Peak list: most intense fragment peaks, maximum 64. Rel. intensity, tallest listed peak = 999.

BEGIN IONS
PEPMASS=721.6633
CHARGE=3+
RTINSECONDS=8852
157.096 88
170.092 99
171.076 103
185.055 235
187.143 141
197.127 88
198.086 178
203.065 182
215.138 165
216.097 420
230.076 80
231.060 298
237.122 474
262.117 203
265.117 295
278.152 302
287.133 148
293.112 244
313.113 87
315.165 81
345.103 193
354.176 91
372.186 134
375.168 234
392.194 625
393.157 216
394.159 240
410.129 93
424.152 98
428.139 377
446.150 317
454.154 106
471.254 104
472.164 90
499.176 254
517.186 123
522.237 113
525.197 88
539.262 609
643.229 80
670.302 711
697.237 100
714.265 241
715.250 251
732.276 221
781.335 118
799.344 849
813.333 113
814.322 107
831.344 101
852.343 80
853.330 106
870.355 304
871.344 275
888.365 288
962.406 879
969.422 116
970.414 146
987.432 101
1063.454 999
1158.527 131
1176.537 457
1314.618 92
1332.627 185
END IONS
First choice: DDNTASGAVGVLTYEMFNMK
Assignment confidence: 99%
Not ruled out: none
Mods: none
Elemental formula: C92H143N23O33S2
Intensity explained: 91%
Cleavages seen: 15 of 19
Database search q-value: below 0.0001
From protein: Bryoporin-like (LOC115571286, A0A671XID9)
Protein positions: 64-83
Taxon: Sparus aurata
Observed mass: 2161.968 Da
Peak labels: 157.096 -> int VG, 187.143 -> int LT-CO, 197.127 -> int LT-H2O, 198.086 -> int NT-H2O, 203.065 -> a2, 215.138 -> int LT, 216.097 -> int NT, 230.076 -> int DN, 231.060 -> b2, 237.122 -> int TY-CO, 262.117 -> int FN, 265.117 -> int TY, 278.152 -> y2, 287.133 -> int NTA, 293.112 -> int YE, 315.165 -> int SGAV, 345.103 -> b3, 375.168 -> y3-NH3, 392.194 -> y3, 393.157 -> int MFN, 394.159 -> int TYE, 424.152 -> int YEM, 428.139 -> b4-H2O, 446.150 -> b4, 499.176 -> b5-H2O, 517.186 -> b5, 522.237 -> y4-NH3, 525.197 -> int TYEM, 539.262 -> y4, 643.229 -> b7-H2O, 670.302 -> y5, 714.265 -> b8-H2O, 715.250 -> b8-NH3, 732.276 -> b8, 781.335 -> y6-H2O, 799.344 -> y6, 813.333 -> b9-H2O, 814.322 -> b9-NH3, 831.344 -> b9, 870.355 -> b10-H2O, 871.344 -> b10-NH3, 888.365 -> b10, 962.406 -> y7, 969.422 -> b11-H2O, 970.414 -> b11-NH3, 987.432 -> b11, 1063.454 -> y8, 1158.527 -> y9-H2O, 1176.537 -> y9, 1314.618 -> y11-H2O, 1332.627 -> y11

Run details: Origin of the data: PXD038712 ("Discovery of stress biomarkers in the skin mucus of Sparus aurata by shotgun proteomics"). Sampled organism(s): Sparus aurata. Conditions of this sample: material: skin mucus; treatment: hypoxia. enzyme=trypsin. Acquired on Q Exactive.